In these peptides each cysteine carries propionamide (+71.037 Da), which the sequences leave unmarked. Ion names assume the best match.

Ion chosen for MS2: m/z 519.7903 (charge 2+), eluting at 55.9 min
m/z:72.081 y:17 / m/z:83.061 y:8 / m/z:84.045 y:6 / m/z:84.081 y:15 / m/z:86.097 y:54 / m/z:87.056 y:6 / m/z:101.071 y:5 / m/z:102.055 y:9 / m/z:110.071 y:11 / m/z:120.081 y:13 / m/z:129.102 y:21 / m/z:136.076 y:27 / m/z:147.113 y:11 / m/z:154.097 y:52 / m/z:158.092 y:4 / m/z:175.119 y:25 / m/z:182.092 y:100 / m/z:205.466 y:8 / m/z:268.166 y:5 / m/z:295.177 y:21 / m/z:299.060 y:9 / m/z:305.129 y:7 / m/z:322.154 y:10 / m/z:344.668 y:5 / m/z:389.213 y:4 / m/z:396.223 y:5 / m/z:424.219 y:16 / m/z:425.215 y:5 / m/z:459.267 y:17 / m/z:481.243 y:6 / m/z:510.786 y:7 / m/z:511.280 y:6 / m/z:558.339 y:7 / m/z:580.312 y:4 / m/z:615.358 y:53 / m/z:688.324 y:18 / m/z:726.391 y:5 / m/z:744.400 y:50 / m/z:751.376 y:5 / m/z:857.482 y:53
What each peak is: none
Match: not identified

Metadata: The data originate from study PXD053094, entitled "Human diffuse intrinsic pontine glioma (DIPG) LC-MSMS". The sample was prepared from Homo sapiens. Whole-cell lysates of DIPG cells immunoprecipitated with anti-Flag affinity gel, eluates run on SDS-PAGE, Coomassie-stained bands excised, in-gel digested and analysed by LC-MS/MS on a Q Exactive HF; database search against human UniProt at 1% FDR. Conditions of this sample: material: anti-Flag immunoprecipitate from whole-cell lysate; extract: Flag affinity pull-down, SDS-PAGE gel bands. The protease used was trypsin. Peptides were fragmented with HCD and the spectra were recorded on Q Exactive HF.